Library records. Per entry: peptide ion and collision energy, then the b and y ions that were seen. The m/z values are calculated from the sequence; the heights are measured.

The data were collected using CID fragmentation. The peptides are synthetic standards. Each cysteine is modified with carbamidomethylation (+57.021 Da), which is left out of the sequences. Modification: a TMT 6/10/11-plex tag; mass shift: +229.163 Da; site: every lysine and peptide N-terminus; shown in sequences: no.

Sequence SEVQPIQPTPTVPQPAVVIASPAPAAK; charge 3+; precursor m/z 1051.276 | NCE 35
783.493 ... 100 y6;
1506.837 ... 58 b12;
870.525 ... 50 y7;
1011.567 ... 42 b7;
823.496 ... 25 y15^2;
941.562 ... 22 y8;
1209.668 ... 22 b9;
615.403 ... 18 y4;
673.372 ... 15 b4;
883.509 ... 13 b6;
1153.714 ... 11 y10;
1645.984 ... 7 y15;
972.080 ... 6 y18^2;
1731.948 ... 6 b14;
686.440 ... 5 y5;
710.940 ... 5 y13^2;
873.030 ... 5 y16^2;
1071.130 ... 5 y20^2;
1135.160 ... 5 y21^2;
376.276 ... 4 y1;
545.313 ... 4 b3;
923.554 ... 4 y17^2;
1022.604 ... 4 y19^2;
1240.228 ... 4 y23^2;
1407.768 ... 3 b11;
447.313 ... 2 y2;
1054.646 ... 2 y9;
1108.620 ... 2 b8;
1252.783 ... 2 y11;
1420.873 ... 2 y13;
435.766 ... 1 y7^2;
446.245 ... 1 b2;
577.361 ... 1 y10^2;
1191.702 ... 1 y22^2;
1304.257 ... 1 y24^2;
1353.791 ... 1 y25^2

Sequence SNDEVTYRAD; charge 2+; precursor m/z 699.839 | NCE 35
597.801 ... 100 b8^2;
546.272 ... 91 b3;
633.320 ... 81 b9^2;
853.405 ... 73 y7;
675.315 ... 40 b4;
625.294 ... 27 y5;
774.383 ... 25 b5;
875.431 ... 19 b6;
724.362 ... 17 y6;
524.246 ... 9 y4;
541.741 ... 9 y9^2;
1038.494 ... 8 b7;
1082.475 ... 8 y9;
431.245 ... 7 b2;
968.432 ... 7 y8;
317.202 ... 6 b1;
427.206 ... 5 y7^2;
361.183 ... 3 y3;
362.685 ... 1 y6^2

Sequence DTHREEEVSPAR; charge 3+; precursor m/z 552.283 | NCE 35
655.826 ... 100 y11^2;
529.309 ... 51 y5;
656.820 ... 49 b9^2;
740.865 ... 47 b11^2;
499.249 ... 45 b6^2;
345.197 ... 39 b1;
536.773 ... 39 y9^2;
563.770 ... 28 b7^2;
658.352 ... 23 y6;
430.241 ... 18 y4;
916.437 ... 16 y8;
370.206 ... 13 b4^2;
434.727 ... 13 b5^2;
613.304 ... 13 b8^2;
787.394 ... 12 y7;
175.119 ... 11 y1;
583.304 ... 9 b3;
705.347 ... 8 b10^2;
343.209 ... 7 y3;
446.245 ... 7 b2;
605.302 ... 6 y10^2;
739.405 ... 5 b4;
292.156 ... 4 b3^2;
458.722 ... 3 y8^2;
246.156 ... 2 y2

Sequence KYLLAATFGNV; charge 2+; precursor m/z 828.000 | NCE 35
769.461 ... 100 b10^2;
610.394 ... 39 b7^2;
712.439 ... 35 b9^2;
559.871 ... 23 b6^2;
524.352 ... 13 b5^2;
1118.734 ... 12 b6;
1047.697 ... 11 b5;
976.660 ... 10 b4;
683.929 ... 8 b8^2;
1219.781 ... 7 b7;
863.576 ... 6 b3;
587.428 ... 4 b1;
750.491 ... 4 b2;
792.425 ... 3 y8;
436.219 ... 2 y4;
537.267 ... 2 y5;
1423.871 ... 2 b9;
608.304 ... 1 y6;
679.341 ... 1 y7

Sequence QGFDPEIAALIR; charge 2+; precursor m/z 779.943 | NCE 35
882.541 ... 100 y8;
677.346 ... 87 b4;
903.441 ... 11 b6;
656.445 ... 9 y6;
1201.658 ... 8 y11;
358.229 ... 5 b1;
562.319 ... 5 b3;
997.568 ... 3 y9;
1158.599 ... 3 b9;
1271.683 ... 3 b10;
415.250 ... 2 b2;
543.361 ... 2 y5;
1016.525 ... 2 b7;
1087.562 ... 2 b8;
1384.767 ... 2 b11;
1144.636 ... 1 y10